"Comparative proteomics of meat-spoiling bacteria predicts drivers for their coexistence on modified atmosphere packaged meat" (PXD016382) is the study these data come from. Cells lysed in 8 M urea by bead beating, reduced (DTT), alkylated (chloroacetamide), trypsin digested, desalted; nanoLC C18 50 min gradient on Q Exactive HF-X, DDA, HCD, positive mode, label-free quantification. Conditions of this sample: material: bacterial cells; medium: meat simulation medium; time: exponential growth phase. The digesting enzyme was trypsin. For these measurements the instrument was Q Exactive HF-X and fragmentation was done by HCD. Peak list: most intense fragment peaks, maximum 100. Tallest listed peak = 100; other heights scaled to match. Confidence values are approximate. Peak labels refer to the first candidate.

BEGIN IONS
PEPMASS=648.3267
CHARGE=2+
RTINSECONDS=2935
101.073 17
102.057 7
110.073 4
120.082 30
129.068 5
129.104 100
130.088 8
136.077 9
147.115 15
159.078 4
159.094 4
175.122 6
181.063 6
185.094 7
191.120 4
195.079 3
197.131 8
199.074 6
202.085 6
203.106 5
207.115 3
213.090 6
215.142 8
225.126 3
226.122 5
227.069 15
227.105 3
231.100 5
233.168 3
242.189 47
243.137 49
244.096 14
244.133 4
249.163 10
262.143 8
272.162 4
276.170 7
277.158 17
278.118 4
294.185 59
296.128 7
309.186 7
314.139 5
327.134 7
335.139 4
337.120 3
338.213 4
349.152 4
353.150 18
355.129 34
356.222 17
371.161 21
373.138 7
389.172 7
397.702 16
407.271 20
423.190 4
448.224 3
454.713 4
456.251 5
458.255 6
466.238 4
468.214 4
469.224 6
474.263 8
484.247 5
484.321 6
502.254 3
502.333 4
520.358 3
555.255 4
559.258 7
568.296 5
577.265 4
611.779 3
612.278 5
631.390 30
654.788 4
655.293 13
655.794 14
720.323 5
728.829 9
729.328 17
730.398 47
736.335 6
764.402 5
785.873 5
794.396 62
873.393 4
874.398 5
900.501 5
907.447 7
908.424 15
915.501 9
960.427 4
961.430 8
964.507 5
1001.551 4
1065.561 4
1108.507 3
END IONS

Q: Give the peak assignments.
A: [(175.122, "y1"), (469.224, "y3"), (568.296, "y4"), (794.396, "y6"), (397.702, "y6(2+)"), (964.507, "y8"), (1065.561, "y9"), (231.100, "b2"), (389.172, "b4"), (502.254, "b5"), (730.398, "y6-CH4SO"), (900.501, "y8-CH4SO"), (1001.551, "y9-CH4SO"), (213.090, "b2-H2O"), (314.139, "b3-H2O"), (371.161, "b4-H2O"), (484.247, "b5-H2O"), (102.057, "a1"), (203.106, "a2"), (474.263, "a5"), (120.082, "immonium F")]

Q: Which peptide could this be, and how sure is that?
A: ETTGLPEVFM[+15.9949]R
Posterior probability: 0.99
Not ruled out: none

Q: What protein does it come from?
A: Putative tRNA (cytidine(34)-2'-O)-methyltransferase (KII88_04310, A0AB35FYV3, Leuconostoc gelidum), residues 107 to 117 (shared; other genes: 2).

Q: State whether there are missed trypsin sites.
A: No missed sites.